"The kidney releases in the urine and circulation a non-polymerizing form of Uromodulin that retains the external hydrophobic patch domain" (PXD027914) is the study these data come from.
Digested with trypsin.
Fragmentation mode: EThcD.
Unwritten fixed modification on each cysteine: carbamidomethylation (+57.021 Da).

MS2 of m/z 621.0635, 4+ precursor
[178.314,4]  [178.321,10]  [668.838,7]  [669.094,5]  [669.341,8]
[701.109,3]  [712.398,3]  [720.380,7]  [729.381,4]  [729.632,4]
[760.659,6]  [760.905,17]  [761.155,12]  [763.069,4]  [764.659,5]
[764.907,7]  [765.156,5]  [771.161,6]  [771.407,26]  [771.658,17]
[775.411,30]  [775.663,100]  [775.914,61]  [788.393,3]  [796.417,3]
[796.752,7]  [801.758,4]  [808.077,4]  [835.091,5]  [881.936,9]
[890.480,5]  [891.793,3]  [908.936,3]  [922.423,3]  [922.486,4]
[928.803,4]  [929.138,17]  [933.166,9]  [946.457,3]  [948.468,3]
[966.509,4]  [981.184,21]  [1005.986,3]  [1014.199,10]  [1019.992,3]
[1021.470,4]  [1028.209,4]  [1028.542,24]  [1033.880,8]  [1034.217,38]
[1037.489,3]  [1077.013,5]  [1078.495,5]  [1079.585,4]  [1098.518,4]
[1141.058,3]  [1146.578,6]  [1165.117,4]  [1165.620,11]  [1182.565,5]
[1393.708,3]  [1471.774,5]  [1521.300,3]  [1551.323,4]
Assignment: RLDANFFQHQPYLDEFNKAK
Posterior probability: 0.90
Matched intensity: 9%
Neutral mass: 2480.225 Da
Residues the ladder does not order: R1-L2, D3-N5, F6-H9, Q10-D14, A19-K20
Peak annotations: 881.936 (c14++), 669.341 (z11++ 13C), 668.838 (z11++), 720.380 (z6), 1146.578 (c9), 1077.013 (c17++), 1098.518 (z18++), 1141.058 (c18++), 946.457 (c15++), 1019.992 (c16++), 948.468 (z15++)